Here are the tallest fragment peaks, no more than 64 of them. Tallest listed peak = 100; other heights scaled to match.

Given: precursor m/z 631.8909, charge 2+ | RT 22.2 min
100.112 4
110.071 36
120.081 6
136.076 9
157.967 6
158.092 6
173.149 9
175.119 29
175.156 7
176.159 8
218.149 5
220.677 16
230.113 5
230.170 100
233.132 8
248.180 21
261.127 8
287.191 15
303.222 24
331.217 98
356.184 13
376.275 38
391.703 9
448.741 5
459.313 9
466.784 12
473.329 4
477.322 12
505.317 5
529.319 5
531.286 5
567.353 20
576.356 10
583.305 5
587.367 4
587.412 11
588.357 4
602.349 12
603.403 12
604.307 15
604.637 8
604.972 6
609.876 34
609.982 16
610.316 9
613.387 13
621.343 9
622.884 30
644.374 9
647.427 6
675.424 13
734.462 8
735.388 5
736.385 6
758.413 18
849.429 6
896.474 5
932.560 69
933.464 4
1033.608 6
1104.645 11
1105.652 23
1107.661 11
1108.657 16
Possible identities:
  [TMT6plex]-TPTSGLTK[TMT6plex]: 98%
PTMs: a TMT 6/10/11-plex tag on the N-terminus and a TMT 6/10/11-plex tag on K8
Elemental formula: C50[13C]8H101N11[15N]2O17
Precursor mass error: +2.0 ppm
Bond coverage: 5 of 7
Species: Oceanidesulfovibrio marinus
Ion assignments:
100.112 4 none
110.071 36 none
120.081 6 none
136.076 9 none
157.967 6 none
158.092 6 none
173.149 9 none
175.119 29 none
175.156 7 none
176.159 8 none
218.149 5 none
220.677 16 none
230.113 5 none
230.170 100 tag ion
233.132 8 none
248.180 21 none
261.127 8 none
287.191 15 none
303.222 24 a1+
331.217 98 b1+
356.184 13 none
376.275 38 y1+
391.703 9 none
448.741 5 none
459.313 9 y2-H2O+
466.784 12 y7++
473.329 4 none
477.322 12 y2+
505.317 5 none
529.319 5 b3+
531.286 5 none
567.353 20 none
576.356 10 none
583.305 5 none
587.367 4 none
587.412 11 none
588.357 4 none
602.349 12 none
603.403 12 none
604.307 15 none
604.637 8 none
604.972 6 none
609.876 34 none
609.982 16 none
610.316 9 none
613.387 13 none
621.343 9 none
622.884 30 precursor-H2O++
644.374 9 none
647.427 6 y4+
675.424 13 none
734.462 8 y5+
735.388 5 none
736.385 6 none
758.413 18 none
849.429 6 none
896.474 5 none
932.560 69 y7+
933.464 4 none
1033.608 6 none
1104.645 11 none
1105.652 23 none
1107.661 11 none
1108.657 16 none

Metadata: Organism: Oceanidesulfovibrio marinus. The sample: run type: fraction series; strain: CS1; material: cells. The digestion used trypsin. The instrument was Q Exactive Plus, and the fragmentation method was HCD.